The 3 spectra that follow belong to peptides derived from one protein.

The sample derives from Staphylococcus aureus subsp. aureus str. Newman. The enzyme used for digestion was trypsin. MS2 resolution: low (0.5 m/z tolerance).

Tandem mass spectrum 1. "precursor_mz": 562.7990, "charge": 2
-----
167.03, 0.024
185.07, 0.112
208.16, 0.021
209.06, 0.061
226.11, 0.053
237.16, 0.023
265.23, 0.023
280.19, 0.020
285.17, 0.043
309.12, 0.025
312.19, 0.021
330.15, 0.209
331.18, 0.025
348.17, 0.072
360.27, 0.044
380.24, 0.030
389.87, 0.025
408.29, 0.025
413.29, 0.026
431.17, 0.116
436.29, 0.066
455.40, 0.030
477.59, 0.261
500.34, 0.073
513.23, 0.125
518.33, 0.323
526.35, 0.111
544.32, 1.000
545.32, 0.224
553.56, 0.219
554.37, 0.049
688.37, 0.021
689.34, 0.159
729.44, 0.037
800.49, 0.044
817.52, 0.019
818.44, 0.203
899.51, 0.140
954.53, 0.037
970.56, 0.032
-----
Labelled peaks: 226.11 [y2 +AK(+8)] | 455.40 [y4 +ND] | 689.34 [y6 +FS] | 818.44 [y7 +E] | 954.53 [y8 +K(+8)] | 513.23 [y9^2 +A] | 436.29 [b4] | 899.51 [b8] | 970.56 [b9 +A] | 208.16 [y2-H2O] | 800.49 [y7-H2O] | 408.29 [a4] | 553.56 [parent-H2O^2]
Ranking:
- VAK(+8)EFSNDAK(+8): 0.99

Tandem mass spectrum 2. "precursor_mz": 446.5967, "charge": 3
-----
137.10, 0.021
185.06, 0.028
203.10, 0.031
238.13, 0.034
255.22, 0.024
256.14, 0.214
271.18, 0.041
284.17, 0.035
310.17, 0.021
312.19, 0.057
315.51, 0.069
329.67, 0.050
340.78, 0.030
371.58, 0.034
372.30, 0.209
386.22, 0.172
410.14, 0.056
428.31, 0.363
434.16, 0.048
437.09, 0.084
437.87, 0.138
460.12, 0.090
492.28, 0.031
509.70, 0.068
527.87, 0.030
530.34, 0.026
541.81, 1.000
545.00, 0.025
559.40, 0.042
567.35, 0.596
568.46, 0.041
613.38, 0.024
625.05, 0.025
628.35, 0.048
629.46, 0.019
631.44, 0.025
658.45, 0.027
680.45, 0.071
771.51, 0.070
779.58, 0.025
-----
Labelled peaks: 256.14 [y2 +TK(+8)] | 567.35 [y5 +PVD] | 680.45 [y6 +L] | 340.78 [y6^2] | 779.58 [y7 +V] | 310.17 [b3 +HGD] | 559.40 [b5 +K(+8)I] | 658.45 [b6 +V] | 329.67 [b6^2] | 771.51 [b7 +L] | 386.22 [b7^2] | 541.81 [b10^2 +PVD] | 437.87 [y8-H2O^2] | 428.31 [b4-H2O] | 568.46 [y5 M+1]
Ranking:
- HGDK(+8)IVLPVDTK(+8): 0.99

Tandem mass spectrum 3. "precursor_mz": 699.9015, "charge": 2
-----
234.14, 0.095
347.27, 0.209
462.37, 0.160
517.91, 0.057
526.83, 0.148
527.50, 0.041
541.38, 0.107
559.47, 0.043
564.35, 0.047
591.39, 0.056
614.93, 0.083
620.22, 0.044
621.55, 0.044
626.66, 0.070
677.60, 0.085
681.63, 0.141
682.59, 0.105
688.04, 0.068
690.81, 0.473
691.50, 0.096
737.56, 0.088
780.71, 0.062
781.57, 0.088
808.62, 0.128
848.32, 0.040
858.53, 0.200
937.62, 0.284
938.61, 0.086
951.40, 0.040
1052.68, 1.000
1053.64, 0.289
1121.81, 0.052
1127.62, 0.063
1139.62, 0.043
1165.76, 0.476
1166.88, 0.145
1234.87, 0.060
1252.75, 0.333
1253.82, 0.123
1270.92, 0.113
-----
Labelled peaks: 234.14 [y2 +SK] | 347.27 [y3 +L] | 462.37 [y4 +D] | 591.39 [y5 +E] | 858.53 [y8 +PVA] | 1127.62 [y10 +LR] | 564.35 [y10^2] | 614.93 [y11^2 +T] | 541.38 [b4] | 737.56 [b6 +PV] | 808.62 [b7 +A] | 937.62 [b8 +E] | 1052.68 [b9 +D] | 526.83 [b9^2] | 1165.76 [b10 +L] | 1252.75 [b11 +S] | 621.55 [b5-NH3] | 1234.87 [b11-H2O] | 780.71 [a7] | 690.81 [parent-H2O^2] | 938.61 [b8 M+1] | 1053.64 [b9 M+1] | 1166.88 [b10 M+1] | 1253.82 [b11 M+1]
Ranking:
- (cam)-LTLRPVAEDLSK: 0.85

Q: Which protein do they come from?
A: Phosphoglycerate kinase (pgk, A6QF82).

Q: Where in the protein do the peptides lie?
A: LTLRPVAEDLSK (72-83), HGDKIVLPVDTK (258-269), VAKEFSNDAK (270-279).

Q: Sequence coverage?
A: 34 of 396 residues covered (9%).